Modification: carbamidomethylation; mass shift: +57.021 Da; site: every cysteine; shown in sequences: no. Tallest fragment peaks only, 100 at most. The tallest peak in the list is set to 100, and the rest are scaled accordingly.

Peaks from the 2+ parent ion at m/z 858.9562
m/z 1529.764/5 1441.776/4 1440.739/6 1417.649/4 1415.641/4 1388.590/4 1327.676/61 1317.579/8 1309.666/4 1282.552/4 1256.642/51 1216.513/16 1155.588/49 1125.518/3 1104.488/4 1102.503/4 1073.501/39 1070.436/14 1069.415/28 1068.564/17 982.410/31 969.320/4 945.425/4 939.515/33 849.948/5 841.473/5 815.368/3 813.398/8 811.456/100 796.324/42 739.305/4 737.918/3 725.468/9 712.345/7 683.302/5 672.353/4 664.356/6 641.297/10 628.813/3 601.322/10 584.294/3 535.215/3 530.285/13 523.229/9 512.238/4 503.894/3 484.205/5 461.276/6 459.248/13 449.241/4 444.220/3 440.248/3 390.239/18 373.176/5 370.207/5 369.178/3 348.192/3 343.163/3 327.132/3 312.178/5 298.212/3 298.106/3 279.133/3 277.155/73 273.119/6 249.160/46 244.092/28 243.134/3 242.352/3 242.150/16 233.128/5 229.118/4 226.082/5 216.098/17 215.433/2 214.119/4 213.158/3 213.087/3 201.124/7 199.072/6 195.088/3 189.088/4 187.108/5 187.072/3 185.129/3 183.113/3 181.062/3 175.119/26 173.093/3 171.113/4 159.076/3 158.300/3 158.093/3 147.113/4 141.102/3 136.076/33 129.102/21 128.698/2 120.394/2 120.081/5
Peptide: YLIATSEQPIAAFHR [secure]
Modified residues: none
Formula: C79H121N21O22
Matched intensity: 53%
Backbone bonds with an ion: 12 of 14
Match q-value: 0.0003
Organism: Nematostella vectensis
Precursor neutral mass: 1715.898 Da
Residues the ladder does not order: Y1-L2, P9-I10
Fragment matches:
  811.456 y(7)
  277.155 b(2)
  1327.676 y(12)
  1256.642 y(11)
  1155.588 y(10)
  249.160 a(2)
  939.515 y(8)
  136.076 Imm-Y
  175.119 y(1)
  390.239 b(3)
  1068.564 y(9)
  530.285 y(4)
  459.248 y(3)
  601.322 y(5)
  461.276 b(4)
  849.948 parent-H2O^2
  312.178 y(2)
  120.081 Imm-F
  1309.666 y(12)-H2O
  189.088 TS internal
  173.093 AT internal
  298.212 LIA internal
  185.129 IA internal
  158.093 y(1)-NH3
  584.294 y(5)-NH3

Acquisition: Taxon: Nematostella vectensis. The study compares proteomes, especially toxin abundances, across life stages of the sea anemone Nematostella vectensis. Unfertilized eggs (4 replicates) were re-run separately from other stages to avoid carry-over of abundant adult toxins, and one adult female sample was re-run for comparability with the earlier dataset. Protein cleavage by trypsin. Run on Q Exactive. Processing: isotope clusters collapsed and converted to charge 1; other peaks left as measured.